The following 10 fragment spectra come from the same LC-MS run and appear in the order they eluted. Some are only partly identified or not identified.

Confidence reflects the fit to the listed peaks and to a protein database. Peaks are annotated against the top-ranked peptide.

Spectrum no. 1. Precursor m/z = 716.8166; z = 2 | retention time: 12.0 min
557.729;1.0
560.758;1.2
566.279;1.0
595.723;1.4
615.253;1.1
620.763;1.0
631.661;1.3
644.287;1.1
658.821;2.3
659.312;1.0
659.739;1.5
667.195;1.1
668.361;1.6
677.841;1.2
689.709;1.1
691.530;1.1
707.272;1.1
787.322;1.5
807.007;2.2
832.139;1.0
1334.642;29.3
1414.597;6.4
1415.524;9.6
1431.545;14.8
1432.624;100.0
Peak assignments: p 1432.62 | y7 787.32
Call: KAESTES[+79.9663]IGSSEK - speculative; or KAESTESIGS[+79.9663]SEK - speculative; or KAESTESIGSS[+79.9663]EK - speculative
The site of the modification is ambiguous.

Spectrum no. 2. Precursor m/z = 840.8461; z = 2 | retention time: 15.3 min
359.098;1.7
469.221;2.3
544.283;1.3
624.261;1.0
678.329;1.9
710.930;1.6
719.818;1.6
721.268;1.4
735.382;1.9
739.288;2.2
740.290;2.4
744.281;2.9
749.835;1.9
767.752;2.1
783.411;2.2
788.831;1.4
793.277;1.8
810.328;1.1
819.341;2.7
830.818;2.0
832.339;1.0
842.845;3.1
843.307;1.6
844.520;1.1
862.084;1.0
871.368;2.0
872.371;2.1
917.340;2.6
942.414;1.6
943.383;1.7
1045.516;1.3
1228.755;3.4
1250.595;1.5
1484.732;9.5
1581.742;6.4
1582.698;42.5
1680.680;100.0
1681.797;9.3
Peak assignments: b6 739.29 | y8 942.41 | b6-H2O 721.27 | b7 810.33 | b5 624.26 | p-NH3++ 832.34
Call: RKGS[+79.9663]DDAPY[+79.9663]SPTAR - speculative; or RKGS[+79.9663]DDAPYS[+79.9663]PTAR - speculative
The site of the modification is ambiguous.

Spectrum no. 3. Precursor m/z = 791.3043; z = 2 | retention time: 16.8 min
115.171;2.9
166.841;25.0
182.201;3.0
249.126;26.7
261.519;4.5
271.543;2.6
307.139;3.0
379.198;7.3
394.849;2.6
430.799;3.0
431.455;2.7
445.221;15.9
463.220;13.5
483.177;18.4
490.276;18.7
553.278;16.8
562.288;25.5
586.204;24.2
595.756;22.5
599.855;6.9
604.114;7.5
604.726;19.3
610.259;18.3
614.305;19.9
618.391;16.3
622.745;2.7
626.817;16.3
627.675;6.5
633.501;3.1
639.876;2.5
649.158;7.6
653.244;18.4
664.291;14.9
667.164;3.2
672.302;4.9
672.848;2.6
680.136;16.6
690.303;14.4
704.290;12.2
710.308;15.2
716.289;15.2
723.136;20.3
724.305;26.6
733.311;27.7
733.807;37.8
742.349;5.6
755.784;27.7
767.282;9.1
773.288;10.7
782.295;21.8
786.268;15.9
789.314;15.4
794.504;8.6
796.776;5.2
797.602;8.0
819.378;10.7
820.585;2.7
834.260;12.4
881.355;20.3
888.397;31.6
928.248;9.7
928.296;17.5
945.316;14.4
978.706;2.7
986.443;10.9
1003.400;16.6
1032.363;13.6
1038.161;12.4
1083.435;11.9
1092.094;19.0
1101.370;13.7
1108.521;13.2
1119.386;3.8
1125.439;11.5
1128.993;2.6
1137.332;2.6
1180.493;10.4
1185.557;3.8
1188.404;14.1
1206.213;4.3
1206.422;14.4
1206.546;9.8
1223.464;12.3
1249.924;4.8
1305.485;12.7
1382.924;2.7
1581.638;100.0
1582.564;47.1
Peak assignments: a2 249.13 | p-H2O++ 782.30 | y12++ 653.24 | y7-H3PO4 690.30 | y11 1206.42 | y11-H2O 1188.40 | y10-H2O 1101.37 | y9 1032.36 | b4 463.22 | y12 1305.49 | b12-H3PO4 1223.46 | y10 1119.39
Call: EFVSSDES[+79.9663]SSGENK - speculative; or EFVSSDESS[+79.9663]SGENK - speculative; or EFVSSDESSS[+79.9663]GENK - speculative
The site of the modification is ambiguous.
Species: Homo sapiens

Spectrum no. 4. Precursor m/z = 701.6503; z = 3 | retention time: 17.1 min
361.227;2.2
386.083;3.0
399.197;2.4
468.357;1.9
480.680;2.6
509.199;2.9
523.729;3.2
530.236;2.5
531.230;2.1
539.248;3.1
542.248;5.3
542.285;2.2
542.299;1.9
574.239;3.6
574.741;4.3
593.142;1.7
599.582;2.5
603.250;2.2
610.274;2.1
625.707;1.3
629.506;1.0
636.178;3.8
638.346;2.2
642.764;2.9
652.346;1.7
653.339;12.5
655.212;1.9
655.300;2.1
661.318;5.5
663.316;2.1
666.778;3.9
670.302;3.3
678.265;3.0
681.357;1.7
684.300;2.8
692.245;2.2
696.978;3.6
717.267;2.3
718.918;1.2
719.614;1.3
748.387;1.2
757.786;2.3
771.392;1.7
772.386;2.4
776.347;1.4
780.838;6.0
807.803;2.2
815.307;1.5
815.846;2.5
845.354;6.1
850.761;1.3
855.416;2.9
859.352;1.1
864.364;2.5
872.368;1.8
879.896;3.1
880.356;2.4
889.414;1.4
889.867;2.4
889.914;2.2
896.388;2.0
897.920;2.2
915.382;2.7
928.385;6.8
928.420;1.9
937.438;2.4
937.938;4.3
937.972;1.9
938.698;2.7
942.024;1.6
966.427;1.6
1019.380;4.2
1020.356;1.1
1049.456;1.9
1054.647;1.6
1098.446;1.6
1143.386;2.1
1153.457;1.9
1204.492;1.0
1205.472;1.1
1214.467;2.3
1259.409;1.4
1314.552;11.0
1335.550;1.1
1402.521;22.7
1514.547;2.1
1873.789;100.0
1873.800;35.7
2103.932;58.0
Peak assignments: y16 1873.79 | y11-H2O 1314.55 | y16-H2O++ 928.39 | y14++ 845.35 | y13++ 780.84 | y6 661.32 | internal PSELD 542.25 | y9++ isotope 574.74 | y8 1019.38 | y11++ 666.78 | y9++ 574.24 | y15-NH3++ 880.36 | b6-H2O 638.35 | b11-H2O++ 655.30 | b15++ 872.37 | b7 771.39 | y7 776.35 | y10 1204.49
Call: TKPSELDQGKY[+79.9663]DADDNVK - firm
Modifications: phosphorylation on Y11
Calculated mass: 2101.9205 Da
Mass error: +4.1 ppm

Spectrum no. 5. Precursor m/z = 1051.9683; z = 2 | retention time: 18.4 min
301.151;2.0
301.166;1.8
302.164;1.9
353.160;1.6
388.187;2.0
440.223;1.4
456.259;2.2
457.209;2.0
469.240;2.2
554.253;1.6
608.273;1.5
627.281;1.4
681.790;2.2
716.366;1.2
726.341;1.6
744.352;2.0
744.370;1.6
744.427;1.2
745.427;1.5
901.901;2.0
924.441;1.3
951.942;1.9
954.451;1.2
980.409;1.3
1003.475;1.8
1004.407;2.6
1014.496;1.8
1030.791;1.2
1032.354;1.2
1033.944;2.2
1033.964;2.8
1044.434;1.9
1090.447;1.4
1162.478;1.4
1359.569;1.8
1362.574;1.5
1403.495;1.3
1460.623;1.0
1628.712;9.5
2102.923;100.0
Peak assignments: p 2102.92 | y16 1628.71 | y4-H3PO4 456.26 | b8 744.35 | y18++ 901.90 | b5-H2O 457.21 | b4 388.19 | b3 301.15 | y13 1359.57 | b6-H2O 554.25 | b8-H2O 726.34 | y10 1090.45 | b10-H2O 924.44 | y14 1460.62
Call: SNVSSPATPTASSSSSTT[+79.9663]PTR - tentative; or SNVSSPATPTAS[+79.9663]SSSSTTPTR - speculative; or SNVSSPATPTASSSSSTTPT[+79.9663]R - speculative
The site of the modification is ambiguous.

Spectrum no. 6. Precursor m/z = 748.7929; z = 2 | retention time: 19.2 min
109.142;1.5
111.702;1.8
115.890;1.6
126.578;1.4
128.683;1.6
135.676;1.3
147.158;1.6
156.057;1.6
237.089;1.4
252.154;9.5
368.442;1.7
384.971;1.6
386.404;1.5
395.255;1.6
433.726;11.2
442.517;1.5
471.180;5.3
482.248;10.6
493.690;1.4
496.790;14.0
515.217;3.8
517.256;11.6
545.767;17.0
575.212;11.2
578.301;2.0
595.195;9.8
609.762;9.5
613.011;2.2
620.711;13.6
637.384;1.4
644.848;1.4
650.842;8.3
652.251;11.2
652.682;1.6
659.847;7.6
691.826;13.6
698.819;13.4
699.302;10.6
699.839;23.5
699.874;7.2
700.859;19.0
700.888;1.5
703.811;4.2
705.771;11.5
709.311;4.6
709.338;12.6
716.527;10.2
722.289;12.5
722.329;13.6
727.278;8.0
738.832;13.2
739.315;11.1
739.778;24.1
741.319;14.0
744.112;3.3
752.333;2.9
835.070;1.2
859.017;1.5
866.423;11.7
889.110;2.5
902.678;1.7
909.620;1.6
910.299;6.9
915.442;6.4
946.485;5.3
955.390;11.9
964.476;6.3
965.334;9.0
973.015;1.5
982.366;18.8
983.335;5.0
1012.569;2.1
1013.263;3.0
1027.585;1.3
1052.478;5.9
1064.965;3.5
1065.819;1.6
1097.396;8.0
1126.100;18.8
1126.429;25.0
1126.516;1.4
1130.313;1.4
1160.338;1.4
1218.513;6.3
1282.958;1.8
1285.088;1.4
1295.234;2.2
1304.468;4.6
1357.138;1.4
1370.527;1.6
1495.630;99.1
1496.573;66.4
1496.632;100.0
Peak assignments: p 1496.57 | p-H2O++ 739.78 | y7 982.37 | y4 652.25 | y7-NH3 965.33 | y8 1097.40 | b11-H2O 1304.47 | b5 515.22
Call: SPSQDNTDSY[+79.9663]FR - good
Modifications: phosphorylation on Y10
Calculated mass: 1495.5617 Da
Mass error: +6.4 ppm
Species: Homo sapiens

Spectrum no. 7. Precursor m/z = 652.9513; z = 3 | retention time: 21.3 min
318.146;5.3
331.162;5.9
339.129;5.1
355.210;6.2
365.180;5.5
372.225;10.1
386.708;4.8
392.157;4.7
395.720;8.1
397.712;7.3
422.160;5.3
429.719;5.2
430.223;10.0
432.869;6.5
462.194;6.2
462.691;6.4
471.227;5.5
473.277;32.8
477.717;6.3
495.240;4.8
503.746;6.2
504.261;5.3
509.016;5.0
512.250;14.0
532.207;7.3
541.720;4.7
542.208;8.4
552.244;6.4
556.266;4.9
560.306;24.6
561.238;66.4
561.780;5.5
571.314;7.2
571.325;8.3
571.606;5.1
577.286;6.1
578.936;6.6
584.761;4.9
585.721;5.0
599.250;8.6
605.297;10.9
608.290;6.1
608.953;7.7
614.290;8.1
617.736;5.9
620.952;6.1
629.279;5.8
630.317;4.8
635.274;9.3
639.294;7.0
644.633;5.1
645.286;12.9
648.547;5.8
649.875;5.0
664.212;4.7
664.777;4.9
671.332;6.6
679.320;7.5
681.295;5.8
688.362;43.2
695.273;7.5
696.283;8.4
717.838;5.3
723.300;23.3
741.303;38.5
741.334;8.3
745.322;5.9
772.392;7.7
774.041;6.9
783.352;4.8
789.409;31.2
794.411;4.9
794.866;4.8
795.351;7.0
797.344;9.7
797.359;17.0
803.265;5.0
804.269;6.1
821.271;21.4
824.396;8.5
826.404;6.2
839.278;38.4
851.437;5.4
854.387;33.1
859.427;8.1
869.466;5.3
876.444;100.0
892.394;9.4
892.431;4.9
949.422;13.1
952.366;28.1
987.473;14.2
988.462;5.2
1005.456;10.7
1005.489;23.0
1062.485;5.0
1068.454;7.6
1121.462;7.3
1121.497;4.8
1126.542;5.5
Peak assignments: y8 876.44 | y6 688.36 | b8-H3PO4 741.30 | b8 839.28 | b9-H3PO4 854.39 | y4 473.28 | y7 789.41 | b9 952.37 | y5 560.31 | y9 1005.49 | b8-H2O 821.27 | y9-H2O 987.47 | y3 372.23 | y8-NH3 859.43 | y7-NH3 772.39 | y6-NH3 671.33 | y17+++ 629.28 | y8-H2O++ 429.72 | y9-NH3 988.46 | y12-NH3++ 630.32
Call: AES[+79.9663]PESSAIESTQSTPQK - tentative; or AESPES[+79.9663]SAIESTQSTPQK - speculative; or AESPESS[+79.9663]AIESTQSTPQK - speculative
The site of the modification is ambiguous.
Species: Homo sapiens

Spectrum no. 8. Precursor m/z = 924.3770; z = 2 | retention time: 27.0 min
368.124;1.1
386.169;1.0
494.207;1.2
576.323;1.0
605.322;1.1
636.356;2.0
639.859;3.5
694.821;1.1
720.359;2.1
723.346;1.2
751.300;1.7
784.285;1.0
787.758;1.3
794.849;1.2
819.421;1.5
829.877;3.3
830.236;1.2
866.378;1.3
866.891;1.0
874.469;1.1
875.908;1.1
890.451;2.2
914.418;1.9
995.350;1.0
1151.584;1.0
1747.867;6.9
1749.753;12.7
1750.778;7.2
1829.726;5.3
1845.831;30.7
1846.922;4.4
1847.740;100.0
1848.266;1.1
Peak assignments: p 1847.74 | y9 890.45 | y7 720.36 | y8 819.42 | y14-H3PO4++ 723.35 | y6 605.32
Call: SGC[+57.0215]S[+79.9663]DLEEAVDSGADKK - fair; or S[+79.9663]GC[+57.0215]SDLEEAVDSGADKK - speculative
The site of the modification is ambiguous.
Species: Homo sapiens

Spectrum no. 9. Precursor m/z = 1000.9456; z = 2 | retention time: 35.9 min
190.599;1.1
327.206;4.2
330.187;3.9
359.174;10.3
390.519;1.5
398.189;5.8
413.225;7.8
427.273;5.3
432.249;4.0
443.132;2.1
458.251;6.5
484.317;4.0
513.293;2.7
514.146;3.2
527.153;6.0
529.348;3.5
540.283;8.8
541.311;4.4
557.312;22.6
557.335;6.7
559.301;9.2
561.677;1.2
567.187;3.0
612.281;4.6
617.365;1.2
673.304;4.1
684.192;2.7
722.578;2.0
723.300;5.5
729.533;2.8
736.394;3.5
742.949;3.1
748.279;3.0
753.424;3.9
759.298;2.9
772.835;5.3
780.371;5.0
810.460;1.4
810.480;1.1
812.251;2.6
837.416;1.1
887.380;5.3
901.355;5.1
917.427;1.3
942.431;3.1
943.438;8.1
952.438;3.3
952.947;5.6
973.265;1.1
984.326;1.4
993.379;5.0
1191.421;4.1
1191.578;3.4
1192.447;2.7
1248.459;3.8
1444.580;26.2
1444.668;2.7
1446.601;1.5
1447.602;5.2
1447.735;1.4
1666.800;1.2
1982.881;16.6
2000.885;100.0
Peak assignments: p 2000.89 | y12 1444.58 | b5 557.31 | b3 359.17 | b5-NH3 540.28 | y15++ 887.38 | internal PVGPTC[+57.0215] 612.28 | y9 1191.42 | internal VMV 330.19 | b7 753.42 | y10 1248.46 | b7-NH3 736.39 | internal Y[+79.9663]AQ 443.13 | b8 810.46
Call: QVMVVPVGPTC[+57.0215]DEY[+79.9663]AQK - good
Modifications: carbamidomethylation on C11 and phosphorylation on Y14
Calculated mass: 1999.8785 Da
Mass error: -0.9 ppm
Species: Homo sapiens

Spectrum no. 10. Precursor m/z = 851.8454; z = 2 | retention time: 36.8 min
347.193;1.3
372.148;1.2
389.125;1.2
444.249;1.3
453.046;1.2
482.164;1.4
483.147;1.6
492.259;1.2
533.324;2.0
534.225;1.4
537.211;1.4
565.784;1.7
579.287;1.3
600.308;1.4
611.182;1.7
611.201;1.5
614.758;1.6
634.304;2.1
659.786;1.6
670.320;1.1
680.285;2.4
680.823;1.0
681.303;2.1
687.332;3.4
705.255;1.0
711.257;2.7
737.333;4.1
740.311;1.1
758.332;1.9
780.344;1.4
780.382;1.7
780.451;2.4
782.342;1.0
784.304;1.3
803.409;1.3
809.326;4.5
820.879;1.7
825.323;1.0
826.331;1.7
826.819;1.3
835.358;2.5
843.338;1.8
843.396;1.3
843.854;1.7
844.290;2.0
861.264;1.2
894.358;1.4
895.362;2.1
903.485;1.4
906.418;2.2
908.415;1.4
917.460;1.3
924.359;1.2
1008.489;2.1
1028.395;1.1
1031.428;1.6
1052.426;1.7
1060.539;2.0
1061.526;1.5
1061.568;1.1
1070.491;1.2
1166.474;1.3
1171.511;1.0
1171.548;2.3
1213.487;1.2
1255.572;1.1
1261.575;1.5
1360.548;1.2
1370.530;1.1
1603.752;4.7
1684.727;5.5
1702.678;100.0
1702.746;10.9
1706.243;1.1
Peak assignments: p 1702.68 | b6 809.33 | p-NH3++ 843.34 | b4 611.18 | y3 537.21 | y6 894.36 | b9 1166.47 | b7 924.36 | b10++ 705.26
Call: TY[+79.9663]HEVVDEIY[+79.9663]FK - good
Modifications: phosphorylation on Y2 and phosphorylation on Y10
Calculated mass: 1701.6729 Da
Mass error: +2.0 ppm
Species: Homo sapiens

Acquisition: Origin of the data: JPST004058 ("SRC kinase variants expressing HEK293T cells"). Source organism: Homo sapiens. Sample details: strain: HEK293T; material: cell lysate; extract: TiO2 phosphopeptide enrichment. For digestion, trypsin was used.